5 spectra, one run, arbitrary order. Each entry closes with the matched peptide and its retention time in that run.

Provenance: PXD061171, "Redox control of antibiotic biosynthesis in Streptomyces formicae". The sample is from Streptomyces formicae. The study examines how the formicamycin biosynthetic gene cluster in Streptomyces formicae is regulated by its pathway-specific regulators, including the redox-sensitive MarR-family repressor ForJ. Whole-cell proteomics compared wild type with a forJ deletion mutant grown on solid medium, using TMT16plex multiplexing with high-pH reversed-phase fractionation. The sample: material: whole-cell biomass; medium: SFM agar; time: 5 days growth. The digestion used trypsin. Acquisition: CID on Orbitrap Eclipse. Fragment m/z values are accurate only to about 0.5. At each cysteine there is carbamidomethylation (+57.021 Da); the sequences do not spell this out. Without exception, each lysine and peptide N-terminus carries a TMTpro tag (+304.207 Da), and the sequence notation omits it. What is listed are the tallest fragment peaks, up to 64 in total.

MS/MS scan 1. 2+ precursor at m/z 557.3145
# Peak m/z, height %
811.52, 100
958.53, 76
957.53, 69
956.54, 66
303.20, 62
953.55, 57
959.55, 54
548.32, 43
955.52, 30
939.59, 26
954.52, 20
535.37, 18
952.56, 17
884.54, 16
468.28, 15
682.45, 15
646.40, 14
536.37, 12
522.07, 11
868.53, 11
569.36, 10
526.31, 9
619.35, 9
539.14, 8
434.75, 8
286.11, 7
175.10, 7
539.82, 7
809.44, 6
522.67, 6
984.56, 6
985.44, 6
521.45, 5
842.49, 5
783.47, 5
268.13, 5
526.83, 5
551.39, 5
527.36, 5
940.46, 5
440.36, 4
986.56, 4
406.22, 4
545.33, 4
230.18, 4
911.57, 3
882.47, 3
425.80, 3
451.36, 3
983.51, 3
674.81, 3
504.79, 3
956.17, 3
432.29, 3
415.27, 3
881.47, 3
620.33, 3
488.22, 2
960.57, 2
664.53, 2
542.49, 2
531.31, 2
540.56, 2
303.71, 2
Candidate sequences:
  YTLEGAR (99%)
Fragment matches: 175.10: y1, 303.20: y3, 432.29: y4, 545.33: y5, 646.40: y6, 468.28: b1, 569.36: b2, 682.45: b3, 811.52: b4, 868.53: b5, 939.59: b6, 286.11: y3-NH3, 415.27: y4-NH3, 551.39: b2-H2O, 664.53: b3-H2O, 440.36: a1, 783.47: a4, 911.57: a6, 548.32: prec-H2O 2+, 940.46: b6 iso1
RT (min): 51.1

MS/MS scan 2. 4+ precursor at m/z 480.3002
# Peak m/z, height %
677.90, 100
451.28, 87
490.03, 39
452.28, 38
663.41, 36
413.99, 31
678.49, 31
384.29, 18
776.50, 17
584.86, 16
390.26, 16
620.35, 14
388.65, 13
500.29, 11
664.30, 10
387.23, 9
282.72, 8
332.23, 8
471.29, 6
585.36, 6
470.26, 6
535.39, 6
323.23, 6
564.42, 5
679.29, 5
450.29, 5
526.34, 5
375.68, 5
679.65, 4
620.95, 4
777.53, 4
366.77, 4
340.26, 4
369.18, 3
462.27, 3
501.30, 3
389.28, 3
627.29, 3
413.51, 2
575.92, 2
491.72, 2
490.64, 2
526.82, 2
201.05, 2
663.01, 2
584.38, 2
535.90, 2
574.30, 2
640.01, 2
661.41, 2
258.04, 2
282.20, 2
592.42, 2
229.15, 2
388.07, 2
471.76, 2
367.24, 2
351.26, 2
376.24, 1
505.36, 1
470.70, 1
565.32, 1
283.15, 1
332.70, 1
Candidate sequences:
  KTGSSVADIK (99%)
Fragment matches: 451.28: y1, 564.42: y2, 282.72: y2 2+, 535.39: b5 2+, 584.86: b6 2+, 620.35: b7 2+, 677.90: b8 2+, 565.32: y2 iso1
RT (min): 54.7

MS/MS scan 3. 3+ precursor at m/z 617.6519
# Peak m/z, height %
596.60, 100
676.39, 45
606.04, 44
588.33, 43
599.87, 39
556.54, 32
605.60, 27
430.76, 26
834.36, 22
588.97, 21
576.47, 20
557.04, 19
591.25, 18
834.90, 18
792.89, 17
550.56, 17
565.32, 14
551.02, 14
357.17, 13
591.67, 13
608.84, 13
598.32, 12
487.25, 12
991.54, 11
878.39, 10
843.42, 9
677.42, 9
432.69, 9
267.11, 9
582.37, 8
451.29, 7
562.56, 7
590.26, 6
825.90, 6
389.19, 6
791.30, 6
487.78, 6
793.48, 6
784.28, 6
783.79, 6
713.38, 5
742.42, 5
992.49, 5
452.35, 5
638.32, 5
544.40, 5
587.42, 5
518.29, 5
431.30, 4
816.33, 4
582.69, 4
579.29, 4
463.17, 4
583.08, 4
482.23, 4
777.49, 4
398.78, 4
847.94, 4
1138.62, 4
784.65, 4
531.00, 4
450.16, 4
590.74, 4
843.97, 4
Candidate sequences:
  SALHM(ox)LSDPEFQR (99%)
Fragment matches: 450.16: y3, 579.29: y4, 676.39: y5, 791.30: y6, 878.39: y7, 991.54: y8, 1138.62: y9, 638.32: y10 2+, 463.17: b2, 576.47: b3, 713.38: b4, 357.17: b4 2+, 531.00: b7 2+, 588.33: b8 2+, 430.76: b5 2+ or y7-H2O 2+, 677.42: y5 iso1, 992.49: y8 iso1
RT (min): 60.3

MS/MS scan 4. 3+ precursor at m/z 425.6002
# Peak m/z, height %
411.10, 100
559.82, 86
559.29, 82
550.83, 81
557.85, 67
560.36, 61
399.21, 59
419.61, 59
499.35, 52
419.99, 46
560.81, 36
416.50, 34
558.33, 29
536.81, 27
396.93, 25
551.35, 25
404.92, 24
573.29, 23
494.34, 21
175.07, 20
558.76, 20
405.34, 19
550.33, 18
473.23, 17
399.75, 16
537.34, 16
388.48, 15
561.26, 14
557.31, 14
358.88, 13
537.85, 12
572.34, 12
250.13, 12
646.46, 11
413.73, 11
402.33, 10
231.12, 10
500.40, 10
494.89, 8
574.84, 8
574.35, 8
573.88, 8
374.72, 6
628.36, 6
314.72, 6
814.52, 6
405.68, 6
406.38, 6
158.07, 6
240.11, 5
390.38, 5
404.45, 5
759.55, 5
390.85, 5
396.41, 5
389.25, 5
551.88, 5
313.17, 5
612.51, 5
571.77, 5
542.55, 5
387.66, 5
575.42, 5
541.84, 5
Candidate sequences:
  RTTLPGGLR (99%)
Fragment matches: 175.07: y1, 402.33: y4, 499.35: y5, 250.13: y5 2+, 612.51: y6, 814.52: y8, 231.12: b1 2+, 494.34: b7 2+, 550.83: b8 2+, 158.07: y1-NH3, 646.46: b3-NH3, 419.61: prec-H2O 3+, 500.40: y5 iso1
RT (min): 49.4

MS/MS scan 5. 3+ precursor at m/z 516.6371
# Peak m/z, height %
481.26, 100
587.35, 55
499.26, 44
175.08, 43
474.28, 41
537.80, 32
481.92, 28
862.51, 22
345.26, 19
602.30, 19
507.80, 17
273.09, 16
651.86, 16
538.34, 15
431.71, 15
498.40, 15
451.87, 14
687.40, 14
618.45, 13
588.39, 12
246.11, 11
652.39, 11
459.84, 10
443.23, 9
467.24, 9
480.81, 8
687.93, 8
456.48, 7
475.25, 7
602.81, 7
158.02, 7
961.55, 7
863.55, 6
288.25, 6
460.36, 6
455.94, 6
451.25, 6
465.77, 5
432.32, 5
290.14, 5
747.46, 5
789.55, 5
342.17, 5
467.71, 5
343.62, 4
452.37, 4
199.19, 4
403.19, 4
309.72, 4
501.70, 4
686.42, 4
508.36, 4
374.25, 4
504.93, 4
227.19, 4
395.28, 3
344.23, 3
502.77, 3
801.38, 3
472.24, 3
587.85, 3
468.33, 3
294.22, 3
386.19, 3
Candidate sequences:
  TLVEDVLEVAR (99%)
Fragment matches: 175.08: y1, 246.11: y2, 345.26: y3, 474.28: y4, 587.35: y5, 294.22: y5 2+, 686.42: y6, 801.38: y7, 465.77: y8 2+, 618.45: b3, 747.46: b4, 862.51: b5, 431.71: b5 2+, 961.55: b6, 481.26: b6 2+, 537.80: b7 2+, 602.30: b8 2+, 651.86: b9 2+, 687.40: b10 2+, 475.25: y4 iso1, 863.55: b5 iso1
RT (min): 98.0